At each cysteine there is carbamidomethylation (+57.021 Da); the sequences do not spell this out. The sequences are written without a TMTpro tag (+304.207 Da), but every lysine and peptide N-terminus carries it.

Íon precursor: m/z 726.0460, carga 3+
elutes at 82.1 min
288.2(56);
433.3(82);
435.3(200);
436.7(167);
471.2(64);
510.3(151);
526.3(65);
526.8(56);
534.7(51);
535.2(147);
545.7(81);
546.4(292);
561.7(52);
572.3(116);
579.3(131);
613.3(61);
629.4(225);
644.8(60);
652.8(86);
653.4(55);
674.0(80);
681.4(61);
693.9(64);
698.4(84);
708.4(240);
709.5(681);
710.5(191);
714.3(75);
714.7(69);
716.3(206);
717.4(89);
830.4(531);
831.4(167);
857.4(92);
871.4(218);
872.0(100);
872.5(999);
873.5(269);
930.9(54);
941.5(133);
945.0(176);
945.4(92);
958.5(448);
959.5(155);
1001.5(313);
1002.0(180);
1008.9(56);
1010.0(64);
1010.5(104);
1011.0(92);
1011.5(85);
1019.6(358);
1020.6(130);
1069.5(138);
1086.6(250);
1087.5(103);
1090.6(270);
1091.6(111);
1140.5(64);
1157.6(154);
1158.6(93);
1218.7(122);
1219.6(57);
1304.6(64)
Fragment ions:
y2+	288.2
y3+	435.3
y4+	572.3
y5+	629.4
y6+	716.3
y7+	830.4
y8+	958.5
y9+	1086.6
y10+	1157.6
y10++	579.3
y11+	1304.6
y11++	652.8
b1+	433.3
b2+	546.4
b3+	709.5
b5+	1019.6
b6+	1090.6
b7+	1218.7
b8++	674.0
b12++	871.4
b13++	945.0
b14++	1001.5
y6-H2O+	698.4
y8-NH3+	941.5
y9-NH3+	1069.5
y9-H2O++	534.7
y10-NH3+	1140.5
a3+	681.4
b4+ or y14++	872.5
b3+ 13C	710.5
y6+ 13C	717.4
y7+ 13C	831.4
y8+ 13C	959.5
b5+ 13C	1020.6
y9+ 13C	1087.5
b6+ 13C	1091.6
y10+ 13C	1158.6
b7+ 13C	1219.6
Ranking:
  QLYYFAQQNSGHFLR - 99%
Modified residues: only the fixed ones
Chemical formula: C95[13C]7H147N25[15N]2O26
Calculated mass: 2175.1186 Da
Intensity explained: 75%
Cleavages seen: 14 of 14
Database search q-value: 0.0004
From protein: Interferon regulatory factor 4 (IRF4, Q15306)

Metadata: The sample under study is from Homo sapiens. Peptides were generated by digestion with trypsin. Fragmented by CID. Fragment masses are of low resolution, good to about 0.5 m/z.